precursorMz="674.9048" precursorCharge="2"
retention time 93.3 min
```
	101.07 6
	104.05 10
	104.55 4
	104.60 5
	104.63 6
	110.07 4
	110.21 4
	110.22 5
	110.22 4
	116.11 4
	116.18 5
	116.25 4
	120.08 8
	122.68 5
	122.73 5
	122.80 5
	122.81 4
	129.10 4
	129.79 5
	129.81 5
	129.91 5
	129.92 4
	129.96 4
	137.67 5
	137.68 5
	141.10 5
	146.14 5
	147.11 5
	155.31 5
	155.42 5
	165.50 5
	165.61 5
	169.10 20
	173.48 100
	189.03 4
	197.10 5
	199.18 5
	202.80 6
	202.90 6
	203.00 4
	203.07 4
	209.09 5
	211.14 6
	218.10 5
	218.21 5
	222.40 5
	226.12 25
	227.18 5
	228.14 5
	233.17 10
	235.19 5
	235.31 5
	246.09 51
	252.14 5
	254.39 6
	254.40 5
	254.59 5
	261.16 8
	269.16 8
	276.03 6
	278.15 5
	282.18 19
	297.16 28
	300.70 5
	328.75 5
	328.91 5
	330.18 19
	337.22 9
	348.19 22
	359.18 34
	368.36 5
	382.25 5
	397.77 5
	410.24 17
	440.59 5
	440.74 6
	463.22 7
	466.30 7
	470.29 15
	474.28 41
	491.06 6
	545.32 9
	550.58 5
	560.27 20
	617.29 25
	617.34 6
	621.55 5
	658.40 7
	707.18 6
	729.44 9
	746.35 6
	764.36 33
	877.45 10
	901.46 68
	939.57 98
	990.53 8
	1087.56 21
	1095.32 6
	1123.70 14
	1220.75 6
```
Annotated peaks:
147.11 y1 +K
278.15 y2 +M
474.28 y4 +PV
545.32 y5 +A
658.40 y6 +L
729.44 y7 +A
939.57 y9 +PL
470.29 y9 2+
1123.70 y11 +AL
1220.75 y12 +P
226.12 b2 +[+57.0215]-AP
297.16 b3 +A
410.24 b4 +L
129.10 y1-H2O
101.07 a1
269.16 a3
382.25 a4
282.18 int PAL
466.30 int PLALA
104.05 imm M
Interpretation: [+57.0215]-APALPLALAPVMK [0.85]
Mods: carbamidomethylation on the N-terminus
Precursor error: +0.2 ppm
Matched intensity: 30%
Bonds covered: 10 of 12
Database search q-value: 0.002
Taxon: Nitratidesulfovibrio vulgaris
Residues the ladder does not order: P5-L6, P10-V11

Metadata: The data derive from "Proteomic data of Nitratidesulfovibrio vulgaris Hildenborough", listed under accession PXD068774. The sample is from Nitratidesulfovibrio vulgaris str. Hildenborough. The study examines how the sulfonamide antibiotic sulfamethoxazole (SMX) affects the physiology and proteome of the sulfate-reducing bacterium Nitratidesulfovibrio vulgaris Hildenborough, which transforms SMX anaerobically. Triplicate cultures grown on hydrogen plus acetate with sulfate, with or without 100 µM SMX, and SMX cultures grown with lactate and sulfate were harvested in stationary phase for label-free shotgun proteomics. Experimental condition: strain: Hildenborough DSM 644; material: whole cell pellet; treatment: no sulfamethoxazole; dose: 0 µM; medium: hydrogen, acetate, sulfate; time: day 31, late stationary phase; extract: tryptic digest of crude extract. Digested with trypsin. The fragmentation method was HCD, and the measurements were made on Orbitrap Fusion.